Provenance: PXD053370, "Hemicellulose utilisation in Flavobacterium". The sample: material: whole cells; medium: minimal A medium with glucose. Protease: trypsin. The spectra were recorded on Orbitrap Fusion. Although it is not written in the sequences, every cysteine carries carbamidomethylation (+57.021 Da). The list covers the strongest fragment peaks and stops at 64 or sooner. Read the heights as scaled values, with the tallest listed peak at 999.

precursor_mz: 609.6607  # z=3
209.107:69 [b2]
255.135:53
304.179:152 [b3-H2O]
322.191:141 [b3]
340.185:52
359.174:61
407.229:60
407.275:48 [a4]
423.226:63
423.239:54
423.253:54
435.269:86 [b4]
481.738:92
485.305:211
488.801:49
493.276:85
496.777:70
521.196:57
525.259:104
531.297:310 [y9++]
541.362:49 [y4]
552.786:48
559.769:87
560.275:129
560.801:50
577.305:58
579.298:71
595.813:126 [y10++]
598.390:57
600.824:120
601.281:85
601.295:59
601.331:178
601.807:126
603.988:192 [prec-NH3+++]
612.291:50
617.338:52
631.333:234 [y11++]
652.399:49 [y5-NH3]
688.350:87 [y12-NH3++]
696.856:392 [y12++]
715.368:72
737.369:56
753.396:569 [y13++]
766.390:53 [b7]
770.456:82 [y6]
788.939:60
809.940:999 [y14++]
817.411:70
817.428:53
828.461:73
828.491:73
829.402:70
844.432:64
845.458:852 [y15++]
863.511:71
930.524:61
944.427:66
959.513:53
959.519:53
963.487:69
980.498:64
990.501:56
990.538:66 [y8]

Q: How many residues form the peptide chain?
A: Length: 16 residues.

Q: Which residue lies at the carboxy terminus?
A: It is arginine (R).

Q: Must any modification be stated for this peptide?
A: No, there is none to report.

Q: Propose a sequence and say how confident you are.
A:
1. HALLMAEAGYTQPIRR, probability 0.99

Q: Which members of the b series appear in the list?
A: b2, b3, b4 and b7.